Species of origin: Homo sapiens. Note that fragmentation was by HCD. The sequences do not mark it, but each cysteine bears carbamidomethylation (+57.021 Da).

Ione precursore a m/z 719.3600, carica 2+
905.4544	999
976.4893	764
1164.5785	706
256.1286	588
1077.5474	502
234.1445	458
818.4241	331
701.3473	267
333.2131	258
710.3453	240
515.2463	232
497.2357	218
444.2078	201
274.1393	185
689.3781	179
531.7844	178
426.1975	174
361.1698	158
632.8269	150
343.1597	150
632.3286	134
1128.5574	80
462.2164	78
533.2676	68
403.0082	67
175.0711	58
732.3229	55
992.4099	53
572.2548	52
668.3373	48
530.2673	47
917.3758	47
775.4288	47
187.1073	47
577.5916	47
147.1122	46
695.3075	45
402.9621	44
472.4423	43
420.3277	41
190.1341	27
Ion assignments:
147.1122 y1
234.1445 y2
333.2131 y3
689.3781 y6
818.4241 y7
905.4544 y8
976.4893 y9
1077.5474 y10
1164.5785 y11
632.3286 y12²⁺
175.0711 b2
274.1393 b3
361.1698 b4
462.2164 b5
992.4099 b10
530.2673 y10-H2O²⁺
256.1286 b3-H2O
343.1597 b4-H2O
444.2078 b5-H2O
515.2463 b6-H2O
710.3453 precursor-H2O²⁺
187.1073 int(SV)
632.8269 y12²⁺ iso1
Peptide call: SSVSTASEDQIVSK 0.90
Calculated monoisotopic mass: 1436.6995 Da
Mass error: +4.2 ppm
Cleavages seen: 11 of 13
Species: Homo sapiens
Precursor neutral mass: 1436.705 Da
Residues whose order the peaks leave open: D9-Q10